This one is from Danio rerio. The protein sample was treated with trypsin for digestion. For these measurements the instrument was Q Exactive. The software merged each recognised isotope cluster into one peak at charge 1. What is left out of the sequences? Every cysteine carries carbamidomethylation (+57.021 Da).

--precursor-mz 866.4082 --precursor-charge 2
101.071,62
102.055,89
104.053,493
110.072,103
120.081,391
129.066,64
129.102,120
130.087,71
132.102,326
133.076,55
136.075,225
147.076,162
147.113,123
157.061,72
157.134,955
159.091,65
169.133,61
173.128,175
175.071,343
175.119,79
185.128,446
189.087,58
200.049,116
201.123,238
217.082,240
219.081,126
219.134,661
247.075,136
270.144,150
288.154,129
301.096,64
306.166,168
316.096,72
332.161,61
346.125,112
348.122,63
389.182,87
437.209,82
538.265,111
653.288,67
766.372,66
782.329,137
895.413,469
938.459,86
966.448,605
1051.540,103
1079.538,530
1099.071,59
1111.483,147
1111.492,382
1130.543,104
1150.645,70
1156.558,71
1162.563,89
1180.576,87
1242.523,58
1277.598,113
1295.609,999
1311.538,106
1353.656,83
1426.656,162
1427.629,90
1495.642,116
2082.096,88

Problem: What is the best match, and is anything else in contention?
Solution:
1. AISEELDHALTDMSSL (0.99)

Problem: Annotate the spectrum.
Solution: 132.102 (y1); 219.134 (y2); 306.166 (y3); 437.209 (y4); 653.288 (y6); 766.372 (y7); 185.128 (b2); 895.413 (b8); 966.448 (b9); 1079.538 (b10); 1180.576 (b11); 1295.609 (b12); 1426.656 (b13); 201.123 (y2-H2O); 288.154 (y3-H2O); 1162.563 (b11-H2O); 1277.598 (b12-H2O); 157.134 (a2); 938.459 (a9); 1051.540 (a10); 147.076 (int(SS-CO)); 157.061 (int(SS-H2O)); 175.071 (int(SS)); 189.087 (int(SE-CO)); 217.082 (int(SE)); 219.081 (int(MS)); 247.075 (int(DM)); 346.125 (int(SEE)); 348.122 (int(TDM)); 102.055 (E immonium); 104.053 (M immonium); 110.072 (H immonium)

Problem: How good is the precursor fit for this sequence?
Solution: Since the calculated m/z is 866.4089, the error works out to -0.8 ppm.

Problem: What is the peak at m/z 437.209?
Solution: The ion y4 accounts for m/z 437.209: the last 4 residues (MSSL), charge 1+.

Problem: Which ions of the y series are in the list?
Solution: y1, y2, y3, y4, y6 and y7.

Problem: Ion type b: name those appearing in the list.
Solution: b2, b8, b9, b10, b11, b12 and b13.